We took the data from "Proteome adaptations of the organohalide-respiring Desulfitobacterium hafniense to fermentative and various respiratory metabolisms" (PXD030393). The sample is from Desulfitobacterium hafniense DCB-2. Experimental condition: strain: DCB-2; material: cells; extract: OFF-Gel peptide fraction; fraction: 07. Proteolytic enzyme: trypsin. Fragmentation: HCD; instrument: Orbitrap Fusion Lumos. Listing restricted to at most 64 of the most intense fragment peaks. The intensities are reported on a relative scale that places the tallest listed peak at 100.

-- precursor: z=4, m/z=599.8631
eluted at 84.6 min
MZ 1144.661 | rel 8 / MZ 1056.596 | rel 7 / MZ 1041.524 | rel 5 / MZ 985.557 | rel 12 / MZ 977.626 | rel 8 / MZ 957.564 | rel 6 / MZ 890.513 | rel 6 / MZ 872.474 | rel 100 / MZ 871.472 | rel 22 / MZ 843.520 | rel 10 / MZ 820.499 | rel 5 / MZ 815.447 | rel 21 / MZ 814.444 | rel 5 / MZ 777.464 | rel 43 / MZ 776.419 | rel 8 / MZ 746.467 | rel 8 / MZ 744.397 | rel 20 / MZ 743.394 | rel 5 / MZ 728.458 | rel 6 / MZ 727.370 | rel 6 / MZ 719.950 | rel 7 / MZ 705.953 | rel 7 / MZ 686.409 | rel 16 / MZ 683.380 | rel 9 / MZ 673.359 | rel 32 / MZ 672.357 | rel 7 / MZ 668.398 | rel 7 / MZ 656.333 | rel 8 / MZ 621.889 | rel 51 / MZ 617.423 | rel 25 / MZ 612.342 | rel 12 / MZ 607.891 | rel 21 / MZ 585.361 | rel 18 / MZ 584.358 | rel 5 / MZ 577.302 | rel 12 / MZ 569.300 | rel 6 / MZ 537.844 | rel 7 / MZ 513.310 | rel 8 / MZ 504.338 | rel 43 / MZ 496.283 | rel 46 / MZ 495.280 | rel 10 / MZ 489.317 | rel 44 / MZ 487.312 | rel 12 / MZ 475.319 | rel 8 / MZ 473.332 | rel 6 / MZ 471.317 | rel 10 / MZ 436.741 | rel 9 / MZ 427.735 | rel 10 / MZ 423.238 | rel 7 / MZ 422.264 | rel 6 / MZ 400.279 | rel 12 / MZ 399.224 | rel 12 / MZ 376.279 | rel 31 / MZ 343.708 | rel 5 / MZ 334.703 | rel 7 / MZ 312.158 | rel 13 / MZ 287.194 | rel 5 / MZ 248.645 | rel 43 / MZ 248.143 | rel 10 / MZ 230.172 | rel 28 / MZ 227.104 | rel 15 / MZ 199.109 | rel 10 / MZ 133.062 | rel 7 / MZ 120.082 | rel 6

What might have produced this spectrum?
[TMT6plex]-GLYGK[TMT6plex]PPAPVDPEIQK[TMT6plex]
P(correct): 99%
Other possibilities: none

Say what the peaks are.
intact tag at 230.17 | b1 at 287.19 | internal PVD at 312.16 | y1 at 376.28 | b2 at 400.28 | y5^2 at 422.26 | y2-NH3 at 487.31 | b5^2 at 489.32 | y2 at 504.34 | b6^2 at 537.84 | internal PPAPVD at 577.30 | y3 at 617.42 | b8^2 at 621.89 | b10^2 at 719.95 | y4-H2O at 728.46 | y4 at 746.47 | b11^2 at 777.46 | y5 at 843.52 | b13^2 at 890.51 | b5 at 977.63